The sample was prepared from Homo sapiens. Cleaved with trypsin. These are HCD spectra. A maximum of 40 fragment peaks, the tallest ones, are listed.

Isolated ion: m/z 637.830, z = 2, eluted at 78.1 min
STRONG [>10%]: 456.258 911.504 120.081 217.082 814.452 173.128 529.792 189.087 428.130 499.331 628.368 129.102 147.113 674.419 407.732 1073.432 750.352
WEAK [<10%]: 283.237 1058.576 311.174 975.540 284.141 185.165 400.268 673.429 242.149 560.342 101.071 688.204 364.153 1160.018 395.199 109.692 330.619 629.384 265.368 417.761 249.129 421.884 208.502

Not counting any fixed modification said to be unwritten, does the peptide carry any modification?
No modification to report.

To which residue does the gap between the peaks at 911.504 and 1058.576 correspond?
Spacing 147.072 -> phenylalanine (F), residue mass 147.068.

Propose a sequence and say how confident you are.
{"SEFPWEVPRK": "99%"}

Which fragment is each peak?
Imm-F: 120.081
y(1)-H2O: 129.102
y(1): 147.113
a(2): 189.087
b(2): 217.082
int PW: 284.141
b(3): 364.153
y(3): 400.268
y(6)++: 407.732
y(7)++: 456.258
y(4): 499.331
y(8)++: 529.792
y(5): 628.368
y(6): 814.452
y(7): 911.504
y(8): 1058.576

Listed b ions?
b2 and b3.

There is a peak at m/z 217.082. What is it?
The signal at m/z 217.082 is annotated b(2): the first 2 residues (SE), charge 1+.

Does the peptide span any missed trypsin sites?
Yes; the enzyme missed 1, after R9.

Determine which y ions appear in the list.
y1, y3, y4, y5, y6, y7 and y8.